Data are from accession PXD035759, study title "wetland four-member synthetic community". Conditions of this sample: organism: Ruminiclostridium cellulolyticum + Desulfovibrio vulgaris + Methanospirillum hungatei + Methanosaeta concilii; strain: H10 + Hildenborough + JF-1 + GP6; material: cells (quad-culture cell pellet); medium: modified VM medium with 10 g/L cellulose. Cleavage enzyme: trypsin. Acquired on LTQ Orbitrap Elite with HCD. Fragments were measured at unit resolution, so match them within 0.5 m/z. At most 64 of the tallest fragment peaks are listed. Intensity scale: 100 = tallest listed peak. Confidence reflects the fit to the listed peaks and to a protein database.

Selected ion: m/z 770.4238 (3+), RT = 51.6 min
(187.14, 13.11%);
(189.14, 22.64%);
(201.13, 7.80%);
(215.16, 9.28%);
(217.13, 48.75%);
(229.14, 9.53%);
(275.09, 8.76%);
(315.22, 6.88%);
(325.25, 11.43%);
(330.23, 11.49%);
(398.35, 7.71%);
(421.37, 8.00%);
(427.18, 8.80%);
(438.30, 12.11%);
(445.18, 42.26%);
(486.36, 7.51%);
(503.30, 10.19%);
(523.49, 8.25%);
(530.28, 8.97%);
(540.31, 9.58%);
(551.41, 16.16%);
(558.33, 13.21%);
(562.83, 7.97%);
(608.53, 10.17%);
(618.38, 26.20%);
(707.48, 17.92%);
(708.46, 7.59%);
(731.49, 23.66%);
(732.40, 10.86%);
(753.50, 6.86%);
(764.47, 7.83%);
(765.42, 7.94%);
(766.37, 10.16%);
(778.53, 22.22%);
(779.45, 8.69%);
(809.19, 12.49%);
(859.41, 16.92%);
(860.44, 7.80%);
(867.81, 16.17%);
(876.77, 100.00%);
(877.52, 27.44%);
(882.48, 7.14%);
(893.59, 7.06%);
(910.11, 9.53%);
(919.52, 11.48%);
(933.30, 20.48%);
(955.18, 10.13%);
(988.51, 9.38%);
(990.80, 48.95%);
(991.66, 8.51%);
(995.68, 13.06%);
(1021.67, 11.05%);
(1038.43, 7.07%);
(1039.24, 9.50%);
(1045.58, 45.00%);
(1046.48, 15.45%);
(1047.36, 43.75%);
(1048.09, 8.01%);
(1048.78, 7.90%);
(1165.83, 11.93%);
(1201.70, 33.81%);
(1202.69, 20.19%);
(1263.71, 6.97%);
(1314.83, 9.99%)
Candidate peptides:
1. SELDIPVKLIGVGEQLDDLQK | 0.99
PTMs: none | Molecular formula: C102H173N25O35 | Matched intensity: 67% | Cleavages seen: 16 of 20 | Protein: Signal recognition particle receptor FtsY (ftsY, B8I7R9) | Protein positions: 270-290 | Organism: Ruminiclostridium cellulolyticum | Observed mass: 2308.250 Da | Residues the ladder does not order: S1-E2, P6-V7, D18-L19, Q20-K21
Peak labels: 189.14 (a2); 217.13 (b2); 275.09 (y2); 330.23 (b3); 427.18 (b4-H2O); 445.18 (b4); 486.36 (y4-NH3); 503.30 (y4); 523.49 (y9²⁺); 540.31 (b5-H2O); 558.33 (b5); 618.38 (y5); 731.49 (y6); 732.40 (y6 iso1); 764.47 (precursor-H2O³⁺); 778.53 (y14²⁺); 859.41 (y7); 860.44 (y7 iso1); 876.77 (y16²⁺); 882.48 (b8); 933.30 (y17²⁺); 988.51 (y8); 990.80 (y18²⁺); 995.68 (b9); 1045.58 (y9); 1046.48 (y9 iso1); 1047.36 (y19²⁺); 1165.83 (b11); 1201.70 (y11); 1202.69 (y11 iso1); 1314.83 (y12)